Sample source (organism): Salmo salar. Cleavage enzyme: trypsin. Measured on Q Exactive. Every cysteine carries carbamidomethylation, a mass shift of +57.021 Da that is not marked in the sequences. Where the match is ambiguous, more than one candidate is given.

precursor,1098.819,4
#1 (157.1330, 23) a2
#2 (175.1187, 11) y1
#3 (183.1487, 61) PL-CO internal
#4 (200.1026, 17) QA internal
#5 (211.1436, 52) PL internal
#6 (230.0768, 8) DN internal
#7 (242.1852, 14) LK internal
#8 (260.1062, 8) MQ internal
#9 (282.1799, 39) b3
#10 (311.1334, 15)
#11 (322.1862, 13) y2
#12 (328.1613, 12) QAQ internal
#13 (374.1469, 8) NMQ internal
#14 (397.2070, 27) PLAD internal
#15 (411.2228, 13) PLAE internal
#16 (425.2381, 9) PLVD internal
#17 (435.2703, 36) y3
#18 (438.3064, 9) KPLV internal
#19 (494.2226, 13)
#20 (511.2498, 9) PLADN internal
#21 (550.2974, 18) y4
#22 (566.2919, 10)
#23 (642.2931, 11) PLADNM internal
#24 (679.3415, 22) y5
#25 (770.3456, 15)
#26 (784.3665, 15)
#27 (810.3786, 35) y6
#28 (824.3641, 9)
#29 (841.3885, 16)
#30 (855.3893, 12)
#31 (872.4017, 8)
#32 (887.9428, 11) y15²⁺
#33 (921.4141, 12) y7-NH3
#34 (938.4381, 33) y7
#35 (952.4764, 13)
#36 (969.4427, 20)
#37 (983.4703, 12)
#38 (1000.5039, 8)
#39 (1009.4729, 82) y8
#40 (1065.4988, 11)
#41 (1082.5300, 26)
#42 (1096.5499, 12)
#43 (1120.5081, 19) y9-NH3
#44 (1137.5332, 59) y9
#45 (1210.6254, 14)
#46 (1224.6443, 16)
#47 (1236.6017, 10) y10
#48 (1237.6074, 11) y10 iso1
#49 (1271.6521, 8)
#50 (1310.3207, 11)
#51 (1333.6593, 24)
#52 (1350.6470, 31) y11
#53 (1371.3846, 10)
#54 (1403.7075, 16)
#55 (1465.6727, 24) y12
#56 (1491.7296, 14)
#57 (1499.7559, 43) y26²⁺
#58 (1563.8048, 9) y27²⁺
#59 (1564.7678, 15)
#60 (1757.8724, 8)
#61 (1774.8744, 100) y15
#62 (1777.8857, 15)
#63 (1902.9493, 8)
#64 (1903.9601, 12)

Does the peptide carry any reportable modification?
None.

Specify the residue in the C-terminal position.
Arginine, R.

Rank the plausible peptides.
LAPLADNMQAQLKPLAENMQAQLKPLVDNVQAQMEDLFR
Probability correct: 0.95

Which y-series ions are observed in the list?
y1, y2, y3, y4, y5, y6, y7, y8, y9, y10, y11, y12, y15, y26 and y27.

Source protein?
Type-4 ice-structuring protein (AFP4, B5X6Y1), residues 71 to 109.